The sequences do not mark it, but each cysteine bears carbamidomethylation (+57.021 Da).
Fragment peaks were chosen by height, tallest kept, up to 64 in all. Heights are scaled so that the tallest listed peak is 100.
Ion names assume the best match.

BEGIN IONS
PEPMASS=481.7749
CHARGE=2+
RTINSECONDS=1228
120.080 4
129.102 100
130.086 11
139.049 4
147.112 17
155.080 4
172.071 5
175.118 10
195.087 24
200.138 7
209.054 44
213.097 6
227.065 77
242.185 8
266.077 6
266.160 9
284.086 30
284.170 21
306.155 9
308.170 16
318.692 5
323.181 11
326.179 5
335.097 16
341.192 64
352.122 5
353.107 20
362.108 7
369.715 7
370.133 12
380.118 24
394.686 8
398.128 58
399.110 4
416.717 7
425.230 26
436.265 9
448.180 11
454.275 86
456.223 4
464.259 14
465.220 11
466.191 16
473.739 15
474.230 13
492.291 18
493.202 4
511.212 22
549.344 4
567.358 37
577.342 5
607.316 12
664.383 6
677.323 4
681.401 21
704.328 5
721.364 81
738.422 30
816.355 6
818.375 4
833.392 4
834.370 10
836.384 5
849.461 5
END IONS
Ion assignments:
y1 +R: 175.12
y4 +GFL: 492.29
y5 +D: 607.32
y6 +N: 721.36
y7 +K: 849.46
y7(2+): 425.23
b2 +LK: 242.19
y6-NH3: 704.33
y7-NH3(2+): 416.72
imm F: 120.08
Peptide: LKNDGFLR
P(correct): 99%
Matched intensity: 15%
Bonds covered: 5 of 7
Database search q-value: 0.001
Protein match: Dicer-related helicase (drh-1, G5EDI8)
Order not shown by the fragments: G5-L7

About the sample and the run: The sample was obtained from Caenorhabditis elegans. Conditions of this sample: material: embryos; treatment: heat stress (26 °C); extract: GFP-Trap immunoprecipitation. Proteins were subjected to digestion with trypsin. Setup: Orbitrap Exploris 480, HCD.